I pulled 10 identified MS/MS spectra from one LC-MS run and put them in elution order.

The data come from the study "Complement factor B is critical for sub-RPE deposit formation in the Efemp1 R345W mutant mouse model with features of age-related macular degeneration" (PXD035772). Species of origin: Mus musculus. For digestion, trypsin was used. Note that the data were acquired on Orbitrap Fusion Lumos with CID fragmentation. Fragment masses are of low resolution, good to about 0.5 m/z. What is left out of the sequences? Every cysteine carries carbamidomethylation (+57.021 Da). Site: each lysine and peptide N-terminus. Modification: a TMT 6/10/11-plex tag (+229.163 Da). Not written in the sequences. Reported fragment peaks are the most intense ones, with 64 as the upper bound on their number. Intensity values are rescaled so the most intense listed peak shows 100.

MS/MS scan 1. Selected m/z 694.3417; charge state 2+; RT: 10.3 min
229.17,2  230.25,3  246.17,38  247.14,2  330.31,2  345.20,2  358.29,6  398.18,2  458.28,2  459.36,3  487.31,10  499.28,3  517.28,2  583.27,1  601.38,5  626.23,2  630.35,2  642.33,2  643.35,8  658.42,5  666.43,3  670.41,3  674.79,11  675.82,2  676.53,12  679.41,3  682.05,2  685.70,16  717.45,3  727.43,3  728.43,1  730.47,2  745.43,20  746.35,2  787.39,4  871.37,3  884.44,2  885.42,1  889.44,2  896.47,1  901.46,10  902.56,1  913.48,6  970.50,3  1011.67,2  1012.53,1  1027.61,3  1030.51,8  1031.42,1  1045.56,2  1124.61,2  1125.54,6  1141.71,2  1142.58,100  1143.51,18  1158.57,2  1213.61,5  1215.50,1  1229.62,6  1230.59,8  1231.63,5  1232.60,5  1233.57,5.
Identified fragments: 229.17 y2-NH3, 246.17 y2, 330.31 a1, 358.29 b1, 459.36 a2, 487.31 b2, 601.38 b3, 643.35 y7, 658.42 b4, 685.70 p-H2O 2+, 717.45 a5, 727.43 b5-H2O, 745.43 b5, 746.35 b5 13C, 787.39 y9, 884.44 y10-NH3, 885.42 y10-NH3 13C, 901.46 y10, 902.56 y10 13C, 913.48 b7, 970.50 b8, 1027.61 b9, 1030.51 y11, 1031.42 y11 13C, 1124.61 b10-H2O, 1125.54 b10-NH3, 1142.58 b10, 1143.51 b10 13C, 1213.61 b11
What it could be:
- QENGSPAGGDAR | high, 99%
Calculated mass: 1386.6691 Da
Intensity explained: 73%
Bond coverage: 10 of 11
Protein's organism: Mus musculus
Order taken from the database: P6-A7

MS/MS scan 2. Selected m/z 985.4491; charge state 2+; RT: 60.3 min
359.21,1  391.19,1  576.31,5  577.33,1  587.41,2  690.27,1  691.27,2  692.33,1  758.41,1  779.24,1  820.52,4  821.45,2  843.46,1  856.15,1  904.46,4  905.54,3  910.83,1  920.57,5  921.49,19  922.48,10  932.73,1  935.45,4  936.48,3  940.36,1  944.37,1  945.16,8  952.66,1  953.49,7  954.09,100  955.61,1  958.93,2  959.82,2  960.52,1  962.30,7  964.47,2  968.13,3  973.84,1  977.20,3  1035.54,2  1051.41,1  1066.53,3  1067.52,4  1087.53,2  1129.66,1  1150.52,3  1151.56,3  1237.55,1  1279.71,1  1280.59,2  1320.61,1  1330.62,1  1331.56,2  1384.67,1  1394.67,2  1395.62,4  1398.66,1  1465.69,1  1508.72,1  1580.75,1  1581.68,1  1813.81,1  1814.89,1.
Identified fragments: 576.31 y5, 577.33 y5 13C, 691.27 y6, 820.52 y7, 821.45 b5, 920.57 b6, 935.45 y8, 977.20 p-NH3 2+, 1035.54 b7, 1150.52 b8, 1394.67 b10
What it could be:
- EVEM[Oxidation]SVDDEDINSSR | fairly high, 90%
Calculated mass: 1968.8785 Da
Intensity explained: 13%
Bond coverage: 6 of 14
Protein's organism: Mus musculus
Order taken from the database: E1-S5, I11-R15

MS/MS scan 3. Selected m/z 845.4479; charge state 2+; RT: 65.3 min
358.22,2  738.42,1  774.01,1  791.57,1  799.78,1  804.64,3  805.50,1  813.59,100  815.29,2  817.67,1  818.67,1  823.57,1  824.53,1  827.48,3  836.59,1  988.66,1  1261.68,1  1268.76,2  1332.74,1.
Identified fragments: 358.22 b1
What it could be:
- QAGGGGTGGAQLM[Oxidation]ALR | fairly high, 90%
Calculated mass: 1688.8831 Da
Intensity explained: 1%
Bond coverage: 1 of 15
Protein's organism: Mus musculus
Order taken from the database: A2-R16

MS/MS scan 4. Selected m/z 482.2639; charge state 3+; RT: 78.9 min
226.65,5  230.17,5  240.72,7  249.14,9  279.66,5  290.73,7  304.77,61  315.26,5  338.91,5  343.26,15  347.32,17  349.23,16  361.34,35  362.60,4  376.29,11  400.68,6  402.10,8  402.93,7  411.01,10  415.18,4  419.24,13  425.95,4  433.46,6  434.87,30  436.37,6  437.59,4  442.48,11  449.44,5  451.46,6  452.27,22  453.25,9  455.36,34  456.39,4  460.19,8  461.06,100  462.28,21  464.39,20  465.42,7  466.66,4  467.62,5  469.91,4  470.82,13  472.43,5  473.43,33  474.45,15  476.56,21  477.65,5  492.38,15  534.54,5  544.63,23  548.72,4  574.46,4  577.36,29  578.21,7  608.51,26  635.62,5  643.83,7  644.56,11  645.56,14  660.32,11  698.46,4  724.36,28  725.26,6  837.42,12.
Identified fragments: 240.72 b2 2+, 304.77 b3 2+, 315.26 a1, 343.26 b1, 349.23 y3, 361.34 b4 2+, 419.24 y7 2+, 434.87 b5 2+, 452.27 a2, 462.28 y4, 476.56 p-H2O 3+, 492.38 b6 2+, 577.36 y5, 578.21 y5 13C, 608.51 b3, 724.36 y6, 725.26 y6 13C, 837.42 y7
What it could be:
- LHQLM[Oxidation]DLSSR | high, 99%
Calculated mass: 1443.7707 Da
Intensity explained: 43%
Bond coverage: 7 of 9
Protein's organism: Mus musculus
Order taken from the database: S8-R10

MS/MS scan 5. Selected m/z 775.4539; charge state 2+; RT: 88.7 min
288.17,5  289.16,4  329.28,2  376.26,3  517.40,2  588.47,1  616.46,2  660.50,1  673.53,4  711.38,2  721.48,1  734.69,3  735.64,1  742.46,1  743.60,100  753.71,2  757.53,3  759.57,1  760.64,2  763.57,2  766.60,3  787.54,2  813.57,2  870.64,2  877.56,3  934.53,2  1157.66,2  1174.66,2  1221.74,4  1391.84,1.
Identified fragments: 329.28 b1, 376.26 y1, 517.40 b3, 616.46 b4, 673.53 y4, 766.60 p-H2O 2+, 877.56 b6, 1174.66 b9, 1221.74 y9
What it could be:
- VSTVM[Oxidation]NPSIK | fairly high, 90%
Calculated mass: 1548.8951 Da
Intensity explained: 15%
Bond coverage: 5 of 9
Protein's organism: Mus musculus
Order taken from the database: S2-T3, M5-N6, P7-I9

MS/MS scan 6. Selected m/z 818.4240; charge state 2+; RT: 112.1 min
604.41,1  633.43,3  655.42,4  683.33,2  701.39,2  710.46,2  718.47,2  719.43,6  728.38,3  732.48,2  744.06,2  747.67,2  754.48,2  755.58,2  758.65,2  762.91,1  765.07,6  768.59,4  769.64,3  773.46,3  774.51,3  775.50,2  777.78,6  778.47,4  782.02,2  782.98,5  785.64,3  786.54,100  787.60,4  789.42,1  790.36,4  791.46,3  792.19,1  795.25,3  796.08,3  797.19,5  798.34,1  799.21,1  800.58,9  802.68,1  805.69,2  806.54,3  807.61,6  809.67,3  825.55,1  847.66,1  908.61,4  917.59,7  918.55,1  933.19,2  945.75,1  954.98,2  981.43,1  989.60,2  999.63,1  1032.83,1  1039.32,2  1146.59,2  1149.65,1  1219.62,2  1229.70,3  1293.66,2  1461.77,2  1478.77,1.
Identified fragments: 719.43 b4, 917.59 y7, 918.55 y7 13C, 1219.62 b8, 1461.77 b10
What it could be:
- IM[Oxidation]NDQQMLLER | fairly high, 90%
Calculated mass: 1634.8323 Da
Intensity explained: 7%
Bond coverage: 3 of 10
Protein's organism: Mus musculus
Order taken from the database: I1-D4, Q5-L8, L9-E10

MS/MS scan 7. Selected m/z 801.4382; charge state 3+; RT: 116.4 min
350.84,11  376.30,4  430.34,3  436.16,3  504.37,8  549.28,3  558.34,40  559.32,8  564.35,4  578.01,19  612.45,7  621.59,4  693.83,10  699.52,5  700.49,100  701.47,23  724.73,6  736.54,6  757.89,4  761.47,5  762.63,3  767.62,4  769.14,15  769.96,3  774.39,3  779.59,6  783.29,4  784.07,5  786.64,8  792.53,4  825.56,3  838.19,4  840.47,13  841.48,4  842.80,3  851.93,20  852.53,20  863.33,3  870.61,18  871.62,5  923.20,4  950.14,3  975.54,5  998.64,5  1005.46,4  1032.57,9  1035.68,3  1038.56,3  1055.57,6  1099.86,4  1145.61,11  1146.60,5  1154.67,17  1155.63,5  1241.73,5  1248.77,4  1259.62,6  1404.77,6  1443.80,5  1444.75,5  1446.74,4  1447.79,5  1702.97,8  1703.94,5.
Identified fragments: 350.84 y4 2+, 376.30 y1, 430.34 b2, 504.37 y2, 558.34 b3, 559.32 b3 13C, 578.01 b9 2+, 612.45 b10-H2O 2+, 621.59 b10 2+, 693.83 b11-H2O 2+, 700.49 y4, 701.47 y4 13C, 757.89 b12-H2O 2+, 786.64 b13-H2O 2+, 840.47 b6, 841.48 b6 13C, 851.93 b14 2+, 870.61 y6, 871.62 y6 13C, 923.20 y15 2+, 950.14 b16 2+, 998.64 y7, 1038.56 b8-NH3, 1055.57 b8, 1154.67 b9, 1155.63 b9 13C, 1241.73 b10, 1248.77 y9, 1404.77 b11, 1702.97 b14, 1703.94 b14 13C
What it could be:
- EAQPGQSQVSYQGLPVQK | high, 99%
Calculated mass: 2401.3007 Da
Intensity explained: 68%
Bond coverage: 11 of 17
Protein's organism: Mus musculus
Order taken from the database: E1-A2, P4-Q6, S7-Q8, G13-L14, P15-V16

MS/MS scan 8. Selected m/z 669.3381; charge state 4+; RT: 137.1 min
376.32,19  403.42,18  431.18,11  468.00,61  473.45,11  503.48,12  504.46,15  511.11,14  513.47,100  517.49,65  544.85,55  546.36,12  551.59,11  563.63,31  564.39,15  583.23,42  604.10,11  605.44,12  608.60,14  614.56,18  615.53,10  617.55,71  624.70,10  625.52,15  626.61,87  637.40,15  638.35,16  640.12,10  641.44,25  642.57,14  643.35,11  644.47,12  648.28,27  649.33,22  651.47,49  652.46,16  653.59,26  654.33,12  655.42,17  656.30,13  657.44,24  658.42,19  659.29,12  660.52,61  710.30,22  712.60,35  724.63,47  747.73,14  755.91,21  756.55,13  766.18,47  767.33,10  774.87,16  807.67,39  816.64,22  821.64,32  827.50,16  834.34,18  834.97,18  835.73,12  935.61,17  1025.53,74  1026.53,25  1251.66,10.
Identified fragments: 403.42 b5 2+, 468.00 b6 2+, 513.47 y9 2+, 517.49 b7 2+, 563.63 b3 or y10 2+, 583.23 y5, 614.56 y11 2+, 626.61 b9 2+, 712.60 y13 2+ or y6, 724.63 b11 2+, 755.91 y14 2+, 766.18 b12-H2O 2+, 774.87 b12 2+, 816.64 b13-H2O 2+, 821.64 y15 2+, 827.50 y7, 834.34 b21 3+, 935.61 y17 2+, 1025.53 y9, 1026.53 y9 13C, 1251.66 b9
What it could be:
- VPHLEEVMSPVTTPTDEDVGHR | high, 99%
Calculated mass: 2673.3271 Da
Intensity explained: 49%
Bond coverage: 11 of 21
Protein's organism: Mus musculus
Order taken from the database: V1-E5, P10-V11, P14-T15, D16-E17, D18-H21

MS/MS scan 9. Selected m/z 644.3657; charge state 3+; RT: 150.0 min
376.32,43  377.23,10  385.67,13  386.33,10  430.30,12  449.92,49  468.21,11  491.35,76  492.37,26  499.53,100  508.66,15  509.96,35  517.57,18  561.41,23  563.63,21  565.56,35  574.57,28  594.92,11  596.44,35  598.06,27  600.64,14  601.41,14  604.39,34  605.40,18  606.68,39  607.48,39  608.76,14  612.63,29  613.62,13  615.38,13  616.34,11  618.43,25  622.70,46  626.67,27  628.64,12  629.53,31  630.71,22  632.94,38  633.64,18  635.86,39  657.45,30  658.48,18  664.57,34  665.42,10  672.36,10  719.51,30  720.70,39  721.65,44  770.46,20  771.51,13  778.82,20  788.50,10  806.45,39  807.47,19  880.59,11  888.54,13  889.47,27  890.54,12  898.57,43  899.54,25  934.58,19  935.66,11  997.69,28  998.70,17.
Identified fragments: 376.32 y1, 377.23 y1 13C, 430.30 a2, 449.92 b6 2+, 491.35 y2, 492.37 y2 13C, 499.53 b7 2+, 517.57 y7 2+, 563.63 b8 2+, 598.06 b9-H2O 2+, 604.39 y3, 605.40 y3 13C, 657.45 b4, 664.57 b10 2+, 719.51 y4, 770.46 b5, 788.50 y5-H2O, 806.45 y5, 807.47 y5 13C, 880.59 b6-H2O, 898.57 b6, 899.54 b6 13C, 934.58 y6, 935.66 y6 13C, 997.69 b7, 998.70 b7 13C
What it could be:
- DLAQLQVQSDLDK | high, 99%
Calculated mass: 1930.0777 Da
Intensity explained: 47%
Bond coverage: 9 of 12
Protein's organism: Mus musculus
Order taken from the database: D1-Q4

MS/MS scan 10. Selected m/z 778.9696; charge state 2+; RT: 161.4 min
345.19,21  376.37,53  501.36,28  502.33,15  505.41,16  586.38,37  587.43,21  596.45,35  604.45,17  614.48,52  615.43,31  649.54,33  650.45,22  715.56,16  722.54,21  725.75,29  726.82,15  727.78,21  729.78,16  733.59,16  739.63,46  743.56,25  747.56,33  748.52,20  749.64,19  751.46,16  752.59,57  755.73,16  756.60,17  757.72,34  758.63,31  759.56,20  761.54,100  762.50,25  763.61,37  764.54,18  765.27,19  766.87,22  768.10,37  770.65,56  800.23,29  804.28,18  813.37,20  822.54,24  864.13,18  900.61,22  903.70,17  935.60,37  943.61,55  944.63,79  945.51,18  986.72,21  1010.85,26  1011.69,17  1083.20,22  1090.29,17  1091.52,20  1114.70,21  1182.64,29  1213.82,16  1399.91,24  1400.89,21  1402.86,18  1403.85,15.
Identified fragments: 345.19 b1, 376.37 y1, 501.36 b3, 505.41 y2, 586.38 a4 or y3-H2O, 596.45 b4-H2O, 604.45 y3, 614.48 b4, 715.56 y4-H2O, 733.59 y4, 935.60 b7-H2O, 943.61 y6
What it could be:
- DVGLPLEVEK | high, 98%
Calculated mass: 1555.9227 Da
Intensity explained: 22%
Bond coverage: 7 of 9
Protein's organism: Mus musculus
Order taken from the database: V2-G3, P5-L6